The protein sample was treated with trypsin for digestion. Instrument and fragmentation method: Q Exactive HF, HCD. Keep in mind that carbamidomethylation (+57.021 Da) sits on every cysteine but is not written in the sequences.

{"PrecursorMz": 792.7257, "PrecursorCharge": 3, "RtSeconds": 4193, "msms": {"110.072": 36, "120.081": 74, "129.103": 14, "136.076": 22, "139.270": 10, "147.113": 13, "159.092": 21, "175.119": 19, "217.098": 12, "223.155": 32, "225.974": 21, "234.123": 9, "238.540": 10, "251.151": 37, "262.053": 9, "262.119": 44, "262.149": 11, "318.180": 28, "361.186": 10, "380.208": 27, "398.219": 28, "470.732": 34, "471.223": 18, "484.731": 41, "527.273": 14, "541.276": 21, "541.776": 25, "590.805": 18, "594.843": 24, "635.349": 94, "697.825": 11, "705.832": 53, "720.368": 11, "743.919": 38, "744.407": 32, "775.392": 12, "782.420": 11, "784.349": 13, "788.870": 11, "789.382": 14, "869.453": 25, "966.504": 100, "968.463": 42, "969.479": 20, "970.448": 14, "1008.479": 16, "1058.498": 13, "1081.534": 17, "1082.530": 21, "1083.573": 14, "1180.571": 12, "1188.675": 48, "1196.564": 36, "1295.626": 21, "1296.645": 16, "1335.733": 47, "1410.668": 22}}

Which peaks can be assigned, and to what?
ion	m/z
H immonium	110.072
F immonium	120.081
Y immonium	136.076
W immonium	159.092
y1	175.119
internal HI-CO	223.155
a2	234.123
internal HI	251.151
b2	262.119
y2	262.149
y5(2+)	318.180
b3	361.186
b7(2+)	484.731
b8(2+)	541.276
b8(2+) iso1	541.776
b9(2+)	590.805
y5	635.349
b11(2+)	705.832
y6	782.420
b13-H2O(2+)	788.870
y7	869.453
y8	966.504
b7	968.463
y16(2+)	1008.479
b8	1081.534
b8 iso1	1082.530
y10	1196.564
b10	1295.626
b11	1410.668

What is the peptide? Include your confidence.
FNVFHWHIVDDPSFPYLSR - 0.99

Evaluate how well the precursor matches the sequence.
Since the calculated m/z is 792.7235, the error works out to +2.7 ppm.

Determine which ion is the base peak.
Peak at m/z 966.504, assigned y8: the last 8 residues (PSFPYLSR), charge 1+.